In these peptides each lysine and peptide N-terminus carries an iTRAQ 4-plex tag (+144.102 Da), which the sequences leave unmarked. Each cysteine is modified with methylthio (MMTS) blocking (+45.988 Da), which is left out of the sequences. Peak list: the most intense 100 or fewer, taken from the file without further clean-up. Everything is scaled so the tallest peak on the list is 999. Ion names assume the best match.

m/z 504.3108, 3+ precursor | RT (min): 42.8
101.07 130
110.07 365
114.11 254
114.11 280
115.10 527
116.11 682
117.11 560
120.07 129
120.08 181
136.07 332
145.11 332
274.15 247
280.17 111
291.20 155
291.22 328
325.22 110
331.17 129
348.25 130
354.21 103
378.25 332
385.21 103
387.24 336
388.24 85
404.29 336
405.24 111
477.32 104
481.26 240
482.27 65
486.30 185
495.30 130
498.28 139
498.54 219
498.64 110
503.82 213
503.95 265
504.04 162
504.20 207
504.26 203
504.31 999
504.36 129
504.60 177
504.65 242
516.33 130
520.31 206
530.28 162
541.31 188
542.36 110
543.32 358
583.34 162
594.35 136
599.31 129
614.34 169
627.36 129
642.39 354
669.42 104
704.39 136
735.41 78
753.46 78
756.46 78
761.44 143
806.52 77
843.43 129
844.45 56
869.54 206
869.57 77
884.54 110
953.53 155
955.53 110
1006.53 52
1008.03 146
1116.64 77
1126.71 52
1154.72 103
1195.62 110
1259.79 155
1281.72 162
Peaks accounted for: y2 = 404.29, y4 = 669.42, y5 = 756.46, y6 = 869.54, y10(2+) = 627.36, b3 = 486.30, b4 = 543.32, b5 = 642.39, prec-17(3+) = 498.64, prec(3+) = 504.31, VEGV internal = 385.21, H immonium = 110.07, tag reporter = 114.11, tag reporter = 114.11, tag reporter = 115.10, tag reporter = 116.11, tag reporter = 117.11
Leading candidate: IVEGVLSHQLK - 98%
Modifications: only the fixed ones; Chemical formula: C63[13C]6H119N17[15N]2O18; Backbone bonds with an ion: 7 of 10; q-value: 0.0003; Source protein: ERBB-3 BINDING PROTEIN 1 (EBP1, Q96327); Protein positions: 180-190; Taxon: Arabidopsis thaliana; Measured neutral mass: 1509.911 Da

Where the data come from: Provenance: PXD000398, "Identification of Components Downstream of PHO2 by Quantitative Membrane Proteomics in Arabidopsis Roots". Source organism: Arabidopsis thaliana. The sample: material: root; fraction: SCX fraction 48. Digestion protease: trypsin. Which instrument? TripleTOF 5600.